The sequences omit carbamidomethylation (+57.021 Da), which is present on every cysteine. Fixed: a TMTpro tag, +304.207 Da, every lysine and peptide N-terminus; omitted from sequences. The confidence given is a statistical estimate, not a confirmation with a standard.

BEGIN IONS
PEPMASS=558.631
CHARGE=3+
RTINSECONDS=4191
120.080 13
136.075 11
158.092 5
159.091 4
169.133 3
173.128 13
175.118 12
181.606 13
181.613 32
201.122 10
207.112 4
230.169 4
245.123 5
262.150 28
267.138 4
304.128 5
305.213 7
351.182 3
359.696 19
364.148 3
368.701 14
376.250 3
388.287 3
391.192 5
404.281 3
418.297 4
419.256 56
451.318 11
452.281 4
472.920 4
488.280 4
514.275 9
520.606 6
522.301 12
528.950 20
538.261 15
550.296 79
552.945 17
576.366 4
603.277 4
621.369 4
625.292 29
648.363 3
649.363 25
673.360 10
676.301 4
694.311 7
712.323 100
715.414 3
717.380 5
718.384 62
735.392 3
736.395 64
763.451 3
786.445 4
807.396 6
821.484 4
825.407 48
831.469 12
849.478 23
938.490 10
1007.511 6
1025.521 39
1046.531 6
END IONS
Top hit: NMVSILSSFESR
Confidence: firm
Modifications: only the fixed ones; Calculated mass: 1672.8779 Da; Share of listed intensity explained: 74%; Bond coverage: 11 of 11; Precursor neutral mass: 1672.871 Da; Residues whose order the peaks leave open: none
Fragment ions: 120.08 is imm(F); 158.09 is y1-NH3; 173.13 is SI-CO internal; 175.12 is y1; 201.12 is SI internal; 245.12 is y2-NH3; 262.15 is y2; 305.21 is intact tag; 364.15 is SFE internal; 391.19 is y3; 419.26 is b1; 522.30 is a2; 538.26 is y4; 550.30 is b2; 621.37 is a3; 625.29 is y5; 649.36 is b3; 694.31 is y6-H2O; 712.32 is y6; 718.38 is b4-H2O; 736.40 is b4; 807.40 is y7-H2O; 821.48 is a5; 825.41 is y7; 831.47 is b5-H2O; 849.48 is b5; 938.49 is y8; 1007.51 is y9-H2O; 1025.52 is y9

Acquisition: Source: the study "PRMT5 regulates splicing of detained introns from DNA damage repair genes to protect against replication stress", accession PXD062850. Organism: Homo sapiens. Sample conditions: material: Merkel cell carcinoma cells. Peptides were generated by digestion with trypsin. Instrument: Orbitrap Eclipse (fragmentation by HCD).